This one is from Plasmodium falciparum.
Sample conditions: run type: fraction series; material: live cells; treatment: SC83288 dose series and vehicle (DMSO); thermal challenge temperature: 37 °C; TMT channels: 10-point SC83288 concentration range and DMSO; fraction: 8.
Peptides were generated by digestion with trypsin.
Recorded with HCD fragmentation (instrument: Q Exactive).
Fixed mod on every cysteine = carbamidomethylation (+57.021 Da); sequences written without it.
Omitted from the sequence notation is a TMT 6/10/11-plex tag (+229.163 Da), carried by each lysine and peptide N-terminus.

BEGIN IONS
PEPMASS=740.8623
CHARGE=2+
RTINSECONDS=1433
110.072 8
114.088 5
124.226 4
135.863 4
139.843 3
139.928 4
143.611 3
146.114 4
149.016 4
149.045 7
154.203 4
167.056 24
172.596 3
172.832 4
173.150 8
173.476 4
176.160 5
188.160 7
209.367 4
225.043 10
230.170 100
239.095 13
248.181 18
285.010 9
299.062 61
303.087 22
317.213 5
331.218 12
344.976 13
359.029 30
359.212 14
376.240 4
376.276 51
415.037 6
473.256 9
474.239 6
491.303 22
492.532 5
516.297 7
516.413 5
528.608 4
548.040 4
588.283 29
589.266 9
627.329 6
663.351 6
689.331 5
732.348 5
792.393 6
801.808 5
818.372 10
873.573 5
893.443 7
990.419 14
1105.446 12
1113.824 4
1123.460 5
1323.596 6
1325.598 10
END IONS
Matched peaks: 376.276 -> y1 +K | 491.303 -> y2 +D | 663.351 -> y4 +GN[Deamidated] | 792.393 -> y5 +E | 893.443 -> y6 +T | 359.212 -> b1 +E | 473.256 -> b2 +N | 588.283 -> b3 +D | 689.331 -> b4 +T | 818.372 -> b5 +E | 990.419 -> b7 +GN[Deamidated] | 1105.446 -> b8 +D | 331.218 -> a1 | 732.348 -> prec-NH3++ | 230.170 -> whole tag
Candidate: ENDTEGN[Deamidated]DK
Estimated confidence: 0.98
Next best: -
Modified residues: deamidation on N7
Chemical formula: C54[13C]8H99N13[15N]2O26
Error: +0.4 ppm
Cleavages seen: 7 of 8